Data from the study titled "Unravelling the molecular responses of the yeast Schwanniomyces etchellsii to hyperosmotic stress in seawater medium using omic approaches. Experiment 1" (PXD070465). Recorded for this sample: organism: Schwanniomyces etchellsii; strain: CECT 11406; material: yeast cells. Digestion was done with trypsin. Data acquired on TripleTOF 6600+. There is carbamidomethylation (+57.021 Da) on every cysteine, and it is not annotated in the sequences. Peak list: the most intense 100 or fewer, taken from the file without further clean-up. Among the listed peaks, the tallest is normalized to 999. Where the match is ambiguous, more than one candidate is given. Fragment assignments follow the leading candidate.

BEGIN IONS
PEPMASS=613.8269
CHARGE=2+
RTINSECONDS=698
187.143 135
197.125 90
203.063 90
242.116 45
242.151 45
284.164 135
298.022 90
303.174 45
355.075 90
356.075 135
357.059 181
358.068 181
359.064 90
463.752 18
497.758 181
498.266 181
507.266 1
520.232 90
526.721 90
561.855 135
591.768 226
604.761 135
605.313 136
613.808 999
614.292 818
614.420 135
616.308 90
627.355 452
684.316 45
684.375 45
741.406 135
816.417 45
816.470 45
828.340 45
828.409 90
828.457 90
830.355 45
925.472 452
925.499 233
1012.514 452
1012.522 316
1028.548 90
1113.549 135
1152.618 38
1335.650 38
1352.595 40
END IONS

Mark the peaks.
303.174,y3 +AGR
627.355,y6 +PIN
741.406,y7 +N
925.472,y9 +PS
1012.514,y10 +S
1113.549,y11 +T
497.758,y10-18^2+
197.125,b2-18
284.164,b3-18
187.143,a2
605.313,parent-17^2+

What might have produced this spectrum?
  LTSPSNPINAGR | very strong